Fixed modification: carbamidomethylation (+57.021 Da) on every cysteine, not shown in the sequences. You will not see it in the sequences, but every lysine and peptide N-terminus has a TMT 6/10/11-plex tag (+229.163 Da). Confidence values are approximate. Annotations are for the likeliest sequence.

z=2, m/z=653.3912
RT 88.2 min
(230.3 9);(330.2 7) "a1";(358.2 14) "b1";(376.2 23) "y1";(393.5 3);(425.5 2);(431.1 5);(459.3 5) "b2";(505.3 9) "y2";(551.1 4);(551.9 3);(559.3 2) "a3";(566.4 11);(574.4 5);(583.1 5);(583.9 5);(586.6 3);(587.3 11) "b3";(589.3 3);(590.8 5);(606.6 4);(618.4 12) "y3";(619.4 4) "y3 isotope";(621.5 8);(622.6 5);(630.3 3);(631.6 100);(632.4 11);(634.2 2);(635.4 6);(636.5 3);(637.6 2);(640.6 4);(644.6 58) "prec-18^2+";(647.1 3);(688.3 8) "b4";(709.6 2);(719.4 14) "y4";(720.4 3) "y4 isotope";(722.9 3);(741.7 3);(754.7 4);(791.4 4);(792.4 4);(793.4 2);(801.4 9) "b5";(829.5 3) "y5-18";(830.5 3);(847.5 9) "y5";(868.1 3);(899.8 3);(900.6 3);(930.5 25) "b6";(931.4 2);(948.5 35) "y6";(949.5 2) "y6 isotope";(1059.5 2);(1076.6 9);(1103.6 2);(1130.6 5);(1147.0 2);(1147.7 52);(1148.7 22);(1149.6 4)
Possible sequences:
* QTQTLEK (confidence 0.99)
PTMs: only the fixed ones
Elemental formula: C51[13C]8H102N12[15N]2O18
Monoisotopic mass: 1304.7706 Da
Precursor mass error: -2.1 ppm
Share of listed intensity explained: 42%
Cleavages seen: 6 of 6
Source protein: Keratin, type I cytoskeletal 20 (Krt20, P25030)
Protein positions: 269-275
Organism: Rattus norvegicus
Observed mass: 1304.768 Da

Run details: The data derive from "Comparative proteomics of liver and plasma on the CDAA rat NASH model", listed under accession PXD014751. The sample comes from Rattus norvegicus. Conditions of this sample: strain: Han Wistar (RjHan:WI); time: 12 weeks on diet; diet: CDAA and CSAA animals mixed in one TMT plex. The digestion used trypsin. Run on Orbitrap Fusion Lumos, fragmented with CID. Low-resolution MS/MS; allow 0.5 m/z on fragment masses.